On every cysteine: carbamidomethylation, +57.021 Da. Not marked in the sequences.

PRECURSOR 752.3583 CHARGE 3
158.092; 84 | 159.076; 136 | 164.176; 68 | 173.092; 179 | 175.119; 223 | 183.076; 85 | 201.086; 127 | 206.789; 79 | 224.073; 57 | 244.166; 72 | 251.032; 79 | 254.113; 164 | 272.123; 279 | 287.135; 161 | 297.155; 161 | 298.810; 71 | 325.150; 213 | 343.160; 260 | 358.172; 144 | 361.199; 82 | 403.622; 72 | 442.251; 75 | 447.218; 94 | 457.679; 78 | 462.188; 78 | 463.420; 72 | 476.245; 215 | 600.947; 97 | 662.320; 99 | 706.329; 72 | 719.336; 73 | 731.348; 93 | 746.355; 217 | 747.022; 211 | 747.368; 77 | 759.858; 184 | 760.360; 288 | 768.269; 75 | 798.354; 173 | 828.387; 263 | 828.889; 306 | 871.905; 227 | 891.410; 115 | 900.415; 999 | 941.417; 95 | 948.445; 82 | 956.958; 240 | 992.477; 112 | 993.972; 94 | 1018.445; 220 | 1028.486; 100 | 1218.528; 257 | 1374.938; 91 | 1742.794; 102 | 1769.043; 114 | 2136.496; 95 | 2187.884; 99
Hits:
- EAAALGSHGNSAVEVDRDTAER [0.99]
Molecular formula: C90H147N31O37; Calculated mass: 2254.0574 Da; Precursor error: -1.9 ppm; Explained intensity: 63%; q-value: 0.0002; Protein: V-type proton ATPase subunit G (ATP6V1G1, A0A671W205); Protein positions: 59-80; Organism: Sparus aurata; Neutral mass: 2254.053 Da
What each peak is: 900.415 y17++; 828.889 y15++ 13C; 760.360 y14++ 13C; 272.123 b3; 828.387 y15++; 343.160 b4; 956.958 y18++; 871.905 y16++; 175.119 y1; 746.355 precursor-H2O+++; 476.245 y4; 325.150 b4-H2O; 759.858 y14++; 173.092 a2; 254.113 b3-H2O; 287.135 y2-NH3; 358.172 y3-NH3; 159.076 internal-SA; 201.086 b2; 992.477 y19++; 1742.794 y16; 731.348 y13++; 183.076 b2-H2O; 158.092 y1-NH3; 948.445 y18-NH3++; 747.368 y6

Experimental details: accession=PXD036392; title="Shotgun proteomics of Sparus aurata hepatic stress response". Sample: Sparus aurata. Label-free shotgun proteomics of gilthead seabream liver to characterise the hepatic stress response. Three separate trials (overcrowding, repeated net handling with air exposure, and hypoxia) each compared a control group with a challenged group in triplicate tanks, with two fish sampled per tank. Sample details: material: liver; trial: net handling; time: 45 days. Protein cleavage by trypsin. Acquisition was done on Q Exactive.